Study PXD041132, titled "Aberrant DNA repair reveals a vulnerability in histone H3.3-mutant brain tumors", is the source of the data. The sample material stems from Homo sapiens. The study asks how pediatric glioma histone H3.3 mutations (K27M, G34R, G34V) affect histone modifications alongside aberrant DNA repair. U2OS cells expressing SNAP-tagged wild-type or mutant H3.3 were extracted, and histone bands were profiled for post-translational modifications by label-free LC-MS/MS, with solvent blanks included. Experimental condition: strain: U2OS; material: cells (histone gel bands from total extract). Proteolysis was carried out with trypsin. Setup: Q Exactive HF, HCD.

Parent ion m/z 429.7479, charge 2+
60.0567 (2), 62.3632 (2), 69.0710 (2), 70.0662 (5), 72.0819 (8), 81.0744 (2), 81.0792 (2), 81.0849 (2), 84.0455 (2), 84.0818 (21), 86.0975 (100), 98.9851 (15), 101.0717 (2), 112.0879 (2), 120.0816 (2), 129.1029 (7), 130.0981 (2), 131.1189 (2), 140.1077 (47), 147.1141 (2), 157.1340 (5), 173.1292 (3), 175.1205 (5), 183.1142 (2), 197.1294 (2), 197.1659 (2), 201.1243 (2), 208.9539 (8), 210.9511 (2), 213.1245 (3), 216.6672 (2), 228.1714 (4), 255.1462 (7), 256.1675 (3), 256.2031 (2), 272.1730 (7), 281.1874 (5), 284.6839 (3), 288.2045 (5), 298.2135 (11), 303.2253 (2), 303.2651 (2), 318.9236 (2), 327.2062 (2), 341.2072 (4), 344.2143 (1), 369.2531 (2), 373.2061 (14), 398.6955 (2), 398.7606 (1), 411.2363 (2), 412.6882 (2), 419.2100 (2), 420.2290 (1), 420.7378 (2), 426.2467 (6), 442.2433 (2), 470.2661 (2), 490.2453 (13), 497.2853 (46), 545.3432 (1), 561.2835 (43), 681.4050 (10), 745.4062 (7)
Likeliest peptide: IK(prop)AAM(ox)PR
Reliability: very likely, 90%
Modified residues: propionylation on K2 and oxidation on M5
Formula: C37H67N11O10S
Calculated mass: 857.4793 Da
Precursor mass error: +2.3 ppm
Matched intensity: 62%
From protein: Fumarate hydratase, mitochondrial (FH, P07954)
Residues: 262-268
Taxon: Homo sapiens
Residues the ladder does not order: none
Matched peaks: 86.0975 immonium L/I | 497.2853 y5-CH4SO | 561.2835 y5 | 373.2061 y6^2 | 490.2453 y4 | 298.2135 b2 | 681.4050 y6-CH4SO | 745.4062 y6 | 255.1462 y2-NH3 | 272.1730 y2 | 426.2467 y4-CH4SO | 70.0662 immonium P | 281.1874 b2-NH3 | 175.1205 y1 | 228.1714 K(prop)A-CO internal | 341.2072 y6-CH4SO^2 | 256.1675 K(prop)A internal | 369.2531 b3 | 327.2062 K(prop)AA internal | 419.2100 y3 | 112.0879 immonium R-NH3